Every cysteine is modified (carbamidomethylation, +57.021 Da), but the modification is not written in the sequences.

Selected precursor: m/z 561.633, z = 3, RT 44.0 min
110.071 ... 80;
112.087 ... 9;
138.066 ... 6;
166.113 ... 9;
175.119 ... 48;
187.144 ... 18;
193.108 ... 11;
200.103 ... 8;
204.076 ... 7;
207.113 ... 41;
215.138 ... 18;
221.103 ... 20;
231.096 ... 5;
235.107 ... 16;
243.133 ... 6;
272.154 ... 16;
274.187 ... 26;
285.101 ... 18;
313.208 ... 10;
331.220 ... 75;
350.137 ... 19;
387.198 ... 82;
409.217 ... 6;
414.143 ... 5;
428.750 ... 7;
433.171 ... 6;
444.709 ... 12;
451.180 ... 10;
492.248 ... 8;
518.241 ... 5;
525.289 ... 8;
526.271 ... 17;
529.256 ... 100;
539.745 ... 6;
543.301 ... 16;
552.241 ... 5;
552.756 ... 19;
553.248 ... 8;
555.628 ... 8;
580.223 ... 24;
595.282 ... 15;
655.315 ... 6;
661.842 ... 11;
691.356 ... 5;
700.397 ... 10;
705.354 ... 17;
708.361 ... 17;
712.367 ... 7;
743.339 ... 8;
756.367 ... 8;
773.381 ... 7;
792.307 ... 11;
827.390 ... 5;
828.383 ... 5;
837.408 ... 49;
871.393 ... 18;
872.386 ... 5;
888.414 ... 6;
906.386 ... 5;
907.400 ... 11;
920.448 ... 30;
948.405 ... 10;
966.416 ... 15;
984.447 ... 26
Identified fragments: imm. R-NH3 at 112.087, y1 at 175.119, a2 at 215.138, b2 at 243.133, y2 at 274.187, y7^2 at 428.750, b8^2 at 492.248, p-H2O^3 at 555.628, y11-NH3^2 at 661.842, y6 at 700.397, b12^2 at 705.354, b6 at 712.367, b7 at 827.390
Call: EITPDRDRPVTEVR (0.90)
PTMs: none | Calculated monoisotopic mass: 1681.8747 Da | Measured neutral mass: 1681.877 Da
Probable second peptide in the scan: HM[+15.9949]EIGESFR (2+, m/z 561.26): b2 at 285.101, y3 at 409.217, b3 at 414.143, y5 at 595.282, y6 at 708.361, y7 at 837.408, y8 at 984.447

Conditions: Peptides were produced with trypsin as the protease. Fragment spectra were generated by HCD and measured on Orbitrap Exploris 480.